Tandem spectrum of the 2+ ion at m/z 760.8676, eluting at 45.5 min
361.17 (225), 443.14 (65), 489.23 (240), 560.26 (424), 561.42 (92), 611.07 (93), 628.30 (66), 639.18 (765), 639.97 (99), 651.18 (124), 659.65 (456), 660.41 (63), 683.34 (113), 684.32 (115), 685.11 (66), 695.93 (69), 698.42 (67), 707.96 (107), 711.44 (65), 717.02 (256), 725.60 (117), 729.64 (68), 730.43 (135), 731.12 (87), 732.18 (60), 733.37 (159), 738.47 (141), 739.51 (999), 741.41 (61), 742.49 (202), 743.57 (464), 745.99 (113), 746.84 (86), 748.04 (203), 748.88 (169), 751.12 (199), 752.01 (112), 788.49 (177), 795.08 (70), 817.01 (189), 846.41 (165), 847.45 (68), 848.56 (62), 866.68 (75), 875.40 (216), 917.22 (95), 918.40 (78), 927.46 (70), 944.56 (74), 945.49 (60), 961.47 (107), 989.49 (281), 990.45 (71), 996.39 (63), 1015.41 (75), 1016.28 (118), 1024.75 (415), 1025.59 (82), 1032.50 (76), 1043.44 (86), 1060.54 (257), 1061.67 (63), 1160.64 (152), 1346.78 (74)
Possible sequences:
- AMSK[Carbamyl]ANSEVAQWR: 0.55
- [Carbamyl]-AMSKANSEVAQWR: 0.35
Annotated peaks (best match):
ion	m/z
y2	361.17
b4-H2O	443.14
y3	489.23
y4	560.26
y4 iso1	561.42
b6-H2O	628.30
y11++	659.65
y12++	725.60
b7	733.37
y6	788.49
y7	875.40
b9-NH3	944.56
b9	961.47
y8	989.49
y8 iso1	990.45
b10-NH3	1015.41
b10	1032.50
y9	1060.54
y9 iso1	1061.67
b11	1160.64
b12	1346.78

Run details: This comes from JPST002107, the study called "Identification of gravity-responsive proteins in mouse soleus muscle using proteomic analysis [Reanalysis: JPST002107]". Taxonomy: Mus musculus. Sample details: strain: C57BL/6J; material: soleus muscle; treatment: hindlimb unloading. The protease here was trypsin. Spectra were acquired on LTQ Orbitrap Elite. The fragment scans are low resolution (about ±0.5 m/z).